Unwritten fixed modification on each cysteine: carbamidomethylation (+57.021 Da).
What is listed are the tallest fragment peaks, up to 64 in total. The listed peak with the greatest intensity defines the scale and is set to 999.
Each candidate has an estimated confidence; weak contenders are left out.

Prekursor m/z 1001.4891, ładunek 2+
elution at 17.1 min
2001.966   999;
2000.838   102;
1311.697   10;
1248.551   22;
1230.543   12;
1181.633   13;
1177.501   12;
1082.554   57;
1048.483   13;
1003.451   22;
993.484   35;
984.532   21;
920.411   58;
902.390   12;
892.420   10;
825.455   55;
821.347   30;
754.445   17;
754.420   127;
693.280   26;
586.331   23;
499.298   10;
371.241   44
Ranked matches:
#1 GGEGASAYQVQEAPASQPVR, probability 90%
Mods: none
Formula: C84H132N26O31
Theoretical neutral mass: 2000.9552 Da
Mass error: +4.2 ppm
Bond coverage: 9 of 19
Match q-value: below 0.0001
Protein: NEDD4-binding protein 2-like 2 (N4bp2, F8VQG7)
Measured neutral mass: 2000.964 Da
Stretches of unproven order: G1-Y8, P14-A15, P18-R20
Ion assignments:
2001.966 p
754.420 y7
920.411 b10
1082.554 y10
825.455 y8
371.241 y3
821.347 b9
693.280 b8
586.331 y5
1248.551 b13
1181.633 y11
1048.483 b11
1230.543 b13-H2O
1177.501 b12
902.390 b10-H2O
499.298 y4
892.420 a10

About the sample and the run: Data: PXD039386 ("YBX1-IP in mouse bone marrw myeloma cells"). Taxon: Mus musculus. Proteolysis was carried out with trypsin. Data were collected with CID fragmentation on Q Exactive HF.